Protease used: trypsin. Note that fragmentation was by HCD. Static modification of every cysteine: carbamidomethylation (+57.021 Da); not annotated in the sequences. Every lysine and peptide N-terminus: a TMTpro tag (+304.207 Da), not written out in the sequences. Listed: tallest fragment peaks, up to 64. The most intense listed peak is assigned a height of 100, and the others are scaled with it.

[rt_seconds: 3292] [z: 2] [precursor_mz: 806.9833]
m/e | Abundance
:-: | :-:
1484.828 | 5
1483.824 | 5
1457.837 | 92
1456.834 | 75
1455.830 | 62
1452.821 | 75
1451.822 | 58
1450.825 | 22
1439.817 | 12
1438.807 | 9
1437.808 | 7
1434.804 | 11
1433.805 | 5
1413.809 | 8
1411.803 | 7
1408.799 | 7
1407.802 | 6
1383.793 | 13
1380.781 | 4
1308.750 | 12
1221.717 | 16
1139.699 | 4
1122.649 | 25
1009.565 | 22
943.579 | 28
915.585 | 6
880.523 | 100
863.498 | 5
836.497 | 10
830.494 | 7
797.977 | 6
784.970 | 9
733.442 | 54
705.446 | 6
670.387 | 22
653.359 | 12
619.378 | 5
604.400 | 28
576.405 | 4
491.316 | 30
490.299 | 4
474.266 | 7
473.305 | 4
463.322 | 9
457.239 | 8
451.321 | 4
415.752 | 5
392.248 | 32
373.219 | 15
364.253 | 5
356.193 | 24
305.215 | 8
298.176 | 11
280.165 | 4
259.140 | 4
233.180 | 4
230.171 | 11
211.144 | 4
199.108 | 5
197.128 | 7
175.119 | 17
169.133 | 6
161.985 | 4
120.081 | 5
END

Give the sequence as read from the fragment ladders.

At charge 2+, a precursor m/z of 806.9833 gives a neutral mass of 1611.952 Da.

The y ions, taken from the C-terminus, build up from water plus a proton (19.018):
y1 175.119: +156.101 = R
y3 373.219: +198.100 = a gap that could be P + T
y4 474.266: +101.047 = T
y6 670.387: +196.121 = a gap that could be P + V
y8 880.523: +210.136 = a gap that could be L/I + P
y9 1009.565: +129.042 = E
y10 1122.649: +113.084 = L/I
y11 1221.717: +99.068 = V
Interval from the last y ion to the full peptide (MH+): 391.24 = S with the terminal +304.21

b ions: N-terminus first, starting mass one proton (1.007):
b1 392.248: +391.241 = S with the terminal +304.21
b2 491.316: +99.068 = V
b3 604.400: +113.084 = L/I
b4 733.442: +129.042 = E
b5 830.494: +97.052 = P
b6 943.579: +113.085 = L/I
b8 1139.699: +196.120 = a gap that could be P + V

Partial sequence: SVLEPL<gap 196.120>T<gap 198.100>R. Leu and Ile weigh the same, so both are written L.

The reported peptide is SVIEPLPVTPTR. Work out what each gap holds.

Gap 196.120 -> PV (196.121)
Gap 198.100 -> PT (198.100)
Calculated mass 1611.952 Da; observed 1611.952 Da.

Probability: 99%
Interpreted peaks:
169.133,internal-PV-CO
175.119,y1
197.128,internal-PV
199.108,internal-TP
211.144,internal-PL
259.140,y2-NH3
280.165,internal-PVT-H2O
298.176,internal-PVT
305.215,intact tag
356.193,y3-NH3
364.253,a1
373.219,y3
392.248,b1
457.239,y4-NH3
463.322,a2
473.305,b2-H2O
474.266,y4
491.316,b2
576.405,a3
604.400,b3
653.359,y6-NH3
670.387,y6
705.446,a4
733.442,b4
797.977,precursor-H2O++
830.494,b5
863.498,y8-NH3
880.523,y8
915.585,a6
943.579,b6
1009.565,y9
1122.649,y10
1139.699,b8
1221.717,y11